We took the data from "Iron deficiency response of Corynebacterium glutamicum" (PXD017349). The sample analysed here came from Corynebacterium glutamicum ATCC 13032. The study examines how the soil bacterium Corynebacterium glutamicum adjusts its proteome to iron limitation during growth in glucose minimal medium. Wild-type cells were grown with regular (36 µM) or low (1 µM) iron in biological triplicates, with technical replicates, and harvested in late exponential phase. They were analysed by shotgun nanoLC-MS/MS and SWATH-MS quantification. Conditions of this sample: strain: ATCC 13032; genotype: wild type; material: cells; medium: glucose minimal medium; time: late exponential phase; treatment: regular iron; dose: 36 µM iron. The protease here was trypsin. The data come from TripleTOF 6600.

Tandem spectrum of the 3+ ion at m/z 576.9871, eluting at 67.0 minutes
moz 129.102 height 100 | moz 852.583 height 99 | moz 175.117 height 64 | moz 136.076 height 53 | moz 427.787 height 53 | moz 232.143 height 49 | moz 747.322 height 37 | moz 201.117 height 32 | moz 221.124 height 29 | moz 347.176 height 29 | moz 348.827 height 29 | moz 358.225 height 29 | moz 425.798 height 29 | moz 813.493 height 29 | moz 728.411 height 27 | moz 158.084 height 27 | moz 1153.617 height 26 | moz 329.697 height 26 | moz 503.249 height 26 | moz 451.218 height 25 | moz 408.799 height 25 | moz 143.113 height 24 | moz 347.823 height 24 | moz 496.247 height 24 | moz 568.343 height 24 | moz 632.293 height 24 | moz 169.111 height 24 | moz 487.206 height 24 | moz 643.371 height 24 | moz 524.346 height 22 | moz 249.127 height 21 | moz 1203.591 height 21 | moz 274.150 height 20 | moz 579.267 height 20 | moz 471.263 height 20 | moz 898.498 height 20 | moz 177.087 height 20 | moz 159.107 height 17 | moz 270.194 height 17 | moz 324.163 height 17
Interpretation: AVKTLKDLLDEGVDGR
Reliability: strong, 90%
Modifications: none | Formula: C74H129N21O26 | Theoretical neutral mass: 1727.9418 Da | Intensity explained: 18% | Bonds covered: 5 of 15 | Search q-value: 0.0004 | Protein: Phosphoglycerate kinase (pgk, Q01655) | Protein positions: 2-17 | Organism: Corynebacterium glutamicum | Measured neutral mass: 1727.939 Da
Explained peaks: 175.117 y1, 232.143 y2, 747.322 y7, 503.249 y5, 143.113 a2, 632.293 y6